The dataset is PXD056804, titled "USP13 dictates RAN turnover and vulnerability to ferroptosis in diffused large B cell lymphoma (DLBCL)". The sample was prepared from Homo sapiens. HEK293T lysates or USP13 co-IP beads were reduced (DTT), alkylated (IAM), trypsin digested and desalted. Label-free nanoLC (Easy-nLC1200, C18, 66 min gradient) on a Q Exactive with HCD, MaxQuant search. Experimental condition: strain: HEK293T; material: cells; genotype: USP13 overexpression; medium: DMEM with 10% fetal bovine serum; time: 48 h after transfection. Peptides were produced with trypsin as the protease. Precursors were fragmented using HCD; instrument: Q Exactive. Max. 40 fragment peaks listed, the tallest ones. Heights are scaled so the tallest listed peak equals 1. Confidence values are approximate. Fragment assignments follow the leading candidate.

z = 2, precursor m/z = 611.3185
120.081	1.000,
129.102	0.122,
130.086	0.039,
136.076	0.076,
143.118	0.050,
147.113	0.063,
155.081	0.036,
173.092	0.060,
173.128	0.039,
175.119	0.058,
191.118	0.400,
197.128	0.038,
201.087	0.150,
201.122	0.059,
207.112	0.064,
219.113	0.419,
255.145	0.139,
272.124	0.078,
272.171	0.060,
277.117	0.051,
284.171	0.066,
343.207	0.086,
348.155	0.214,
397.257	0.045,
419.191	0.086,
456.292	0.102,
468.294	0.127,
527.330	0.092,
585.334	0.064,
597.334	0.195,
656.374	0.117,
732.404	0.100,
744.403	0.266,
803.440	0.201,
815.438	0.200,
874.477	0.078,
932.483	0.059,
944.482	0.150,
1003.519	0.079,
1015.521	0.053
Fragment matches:
y3: 343.207
y4: 456.292
y5: 527.330
y6: 656.374
y7: 803.440
y8: 874.477
y9: 1003.519
b2: 219.113
b3: 348.155
b4: 419.191
a2: 191.118
AE-CO internal: 173.092
AE internal: 201.087
AEA internal: 272.124
FE internal: 277.117
immonium F: 120.081
Best hit: FAEAFEAIPRA
Probability correct: 99%
Modified residues: none
Calculated monoisotopic mass: 1220.6190 Da
Mass error: +2.8 ppm
Cleavages seen: 7 of 10
From protein: T-complex protein 1 subunit theta (CCT8, P50990)
Residues: 441-451
Organism: Homo sapiens